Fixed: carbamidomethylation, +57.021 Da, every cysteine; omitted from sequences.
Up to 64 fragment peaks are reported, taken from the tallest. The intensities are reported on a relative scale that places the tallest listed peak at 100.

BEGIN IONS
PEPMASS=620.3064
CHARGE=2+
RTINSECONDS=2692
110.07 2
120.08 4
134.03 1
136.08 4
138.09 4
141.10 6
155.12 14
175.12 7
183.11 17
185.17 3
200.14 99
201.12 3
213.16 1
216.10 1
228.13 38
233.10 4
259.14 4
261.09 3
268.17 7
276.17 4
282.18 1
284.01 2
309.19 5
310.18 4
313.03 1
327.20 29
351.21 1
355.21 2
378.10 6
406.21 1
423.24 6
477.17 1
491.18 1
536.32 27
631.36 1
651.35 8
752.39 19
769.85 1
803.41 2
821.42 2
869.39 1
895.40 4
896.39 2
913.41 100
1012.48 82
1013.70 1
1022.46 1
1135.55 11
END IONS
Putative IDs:
- NLVCTDLFTR isolated at M+1: 90%
Bonds covered: 8 of 9
Organism: Homo sapiens
Fragment matches:
- imm F, 120.08
- y1, 175.12
- internal LV-CO, 185.17
- a2, 200.14
- internal LV, 213.16
- b2, 228.13
- y2-NH3, 259.14
- y2, 276.17
- b3-H2O, 309.19
- b3-NH3, 310.18
- b3, 327.20
- y3-NH3, 406.21
- y3, 423.24
- y4, 536.32
- y5, 651.35
- y6, 752.39
- y7-NH3, 895.40

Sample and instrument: Derived from Homo sapiens. Peptides were generated by digestion with trypsin. The technique used to fragment the peptides was HCD.